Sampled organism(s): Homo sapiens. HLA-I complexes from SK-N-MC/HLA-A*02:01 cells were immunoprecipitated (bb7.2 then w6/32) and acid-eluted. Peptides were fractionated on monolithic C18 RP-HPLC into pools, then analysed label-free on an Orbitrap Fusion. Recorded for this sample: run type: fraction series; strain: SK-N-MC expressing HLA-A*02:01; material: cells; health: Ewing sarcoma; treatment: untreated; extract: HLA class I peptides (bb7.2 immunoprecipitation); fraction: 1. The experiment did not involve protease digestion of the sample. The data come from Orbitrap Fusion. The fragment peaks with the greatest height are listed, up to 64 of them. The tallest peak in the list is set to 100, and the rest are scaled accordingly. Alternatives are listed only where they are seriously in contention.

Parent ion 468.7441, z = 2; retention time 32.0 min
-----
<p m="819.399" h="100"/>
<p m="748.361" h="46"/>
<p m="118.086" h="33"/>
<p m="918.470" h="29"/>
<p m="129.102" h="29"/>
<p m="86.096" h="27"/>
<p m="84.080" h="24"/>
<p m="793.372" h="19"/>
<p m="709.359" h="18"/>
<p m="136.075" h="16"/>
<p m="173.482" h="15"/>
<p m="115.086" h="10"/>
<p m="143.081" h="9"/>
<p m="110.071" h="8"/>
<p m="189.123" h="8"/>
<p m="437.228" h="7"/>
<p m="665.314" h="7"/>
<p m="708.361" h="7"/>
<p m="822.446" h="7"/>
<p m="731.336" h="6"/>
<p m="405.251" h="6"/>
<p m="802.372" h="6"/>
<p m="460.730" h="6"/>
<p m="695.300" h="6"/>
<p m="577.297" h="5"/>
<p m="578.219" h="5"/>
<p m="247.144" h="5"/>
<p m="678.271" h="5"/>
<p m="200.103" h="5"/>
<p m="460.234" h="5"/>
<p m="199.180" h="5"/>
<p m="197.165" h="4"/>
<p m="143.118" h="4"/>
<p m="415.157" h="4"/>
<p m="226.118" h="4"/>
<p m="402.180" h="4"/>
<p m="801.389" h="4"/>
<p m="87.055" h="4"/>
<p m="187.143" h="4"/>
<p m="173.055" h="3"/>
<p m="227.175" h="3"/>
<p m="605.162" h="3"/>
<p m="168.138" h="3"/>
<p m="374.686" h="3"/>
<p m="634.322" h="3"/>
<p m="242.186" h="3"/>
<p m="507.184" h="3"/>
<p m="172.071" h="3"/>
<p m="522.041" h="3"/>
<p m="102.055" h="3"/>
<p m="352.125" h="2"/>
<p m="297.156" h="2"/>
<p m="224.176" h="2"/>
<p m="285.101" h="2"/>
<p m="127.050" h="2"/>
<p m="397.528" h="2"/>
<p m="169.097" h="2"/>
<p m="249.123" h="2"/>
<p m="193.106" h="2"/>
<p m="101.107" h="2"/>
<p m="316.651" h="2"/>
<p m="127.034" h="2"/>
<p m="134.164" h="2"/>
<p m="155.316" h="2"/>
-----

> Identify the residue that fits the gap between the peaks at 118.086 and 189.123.
A residue mass of 71.037, that of alanine (A), matches the observed gap of 71.037.

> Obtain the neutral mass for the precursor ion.
935.474 Da [(m/z − 1.00728) × 2].

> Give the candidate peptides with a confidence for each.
{"KIYGDGNAV": "99%"}

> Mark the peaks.
118.09 → y1
189.12 → y2
695.30 → y7
242.19 → b2
405.25 → b3
577.30 → b5
634.32 → b6
748.36 → b7
374.69 → b7++
819.40 → b8
678.27 → y7-NH3
224.18 → b2-H2O
731.34 → b7-NH3
801.39 → b8-H2O
802.37 → b8-NH3
101.11 → a1
460.23 → p-NH3++
172.07 → internal-GN
173.06 → internal-GD
84.08 → imm. K-NH3
86.10 → imm. L/I
87.06 → imm. N
136.08 → imm. Y

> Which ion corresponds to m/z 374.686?
m/z: 374.686 | Ion: b7++ | Description: the first 7 residues (KIYGDGN), charge 2+